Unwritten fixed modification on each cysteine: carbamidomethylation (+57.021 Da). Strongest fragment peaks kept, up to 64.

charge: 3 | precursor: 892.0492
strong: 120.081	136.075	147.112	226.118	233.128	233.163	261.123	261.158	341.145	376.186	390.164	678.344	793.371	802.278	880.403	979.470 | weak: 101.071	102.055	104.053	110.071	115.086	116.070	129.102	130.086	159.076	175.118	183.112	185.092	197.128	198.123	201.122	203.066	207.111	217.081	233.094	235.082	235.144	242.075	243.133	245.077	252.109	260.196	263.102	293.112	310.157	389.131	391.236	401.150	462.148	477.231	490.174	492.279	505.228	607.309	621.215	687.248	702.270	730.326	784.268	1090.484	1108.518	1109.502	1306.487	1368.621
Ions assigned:
* 147.11 = y1
* 260.20 = y2
* 391.24 = y3
* 492.28 = y4
* 607.31 = y5
* 678.34 = y6
* 793.37 = y7
* 880.40 = y8
* 979.47 = y9
* 1108.52 = y10
* 1368.62 = y12
* 261.16 = b2
* 376.19 = b3
* 505.23 = b4
* 1306.49 = b12
* 129.10 = y1-H2O
* 130.09 = y1-NH3
* 233.16 = a2
* 477.23 = a4
* 198.12 = internal-PQ-CO
* 203.07 = internal-DS
* 217.08 = internal-DT
* 226.12 = internal-PQ
* 233.09 = internal-TM
* 233.13 = internal-PY-CO
* 245.08 = internal-DE
* 261.12 = internal-PY
* 263.10 = internal-FD
* 293.11 = internal-YE
* 341.15 = internal-PQD
* 389.13 = internal-SDAD
* 390.16 = internal-PYE
* 101.07 = immonium Q
* 102.06 = immonium E
* 104.05 = immonium M
* 120.08 = immonium F
* 136.08 = immonium Y
Match: IFDEPQDSGSDDPYEVSDADTMIK (confident)
Modified residues: none | Share of listed intensity explained: 78% | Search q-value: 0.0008 | Neutral mass: 2673.126 Da | Order not shown by the fragments: I1-F2, P5-D12, P13-Y14

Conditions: Protease for the digest: trypsin. The measurements were made on Q Exactive. Peaks come from MaxQuant's processed lists, in which most multiply charged fragments are given as 1+.